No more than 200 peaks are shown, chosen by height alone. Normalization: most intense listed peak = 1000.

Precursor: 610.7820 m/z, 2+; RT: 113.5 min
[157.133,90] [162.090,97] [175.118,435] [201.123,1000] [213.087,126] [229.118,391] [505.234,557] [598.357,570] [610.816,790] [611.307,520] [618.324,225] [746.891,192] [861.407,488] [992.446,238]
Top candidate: DIMDQISEGGR, firm
Modified residues: none
Precursor error: -0.7 ppm
Explained intensity: 58%
Neutral mass: 1219.549 Da
Peak assignments: 175.118 [y1] | 201.123 [a2] | 229.118 [b2] | 505.234 [y5] | 618.324 [y6] | 861.407 [y8] | 992.446 [y9]

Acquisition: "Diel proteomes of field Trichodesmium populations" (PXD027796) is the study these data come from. The sample: organism: Trichodesmium; material: colonies of mixed morphology; setting: open ocean surface, subtropical Atlantic; extract: SDS protein extract, tryptic digest. Peptides were generated by digestion with trypsin. MS instrument: Q Exactive HF.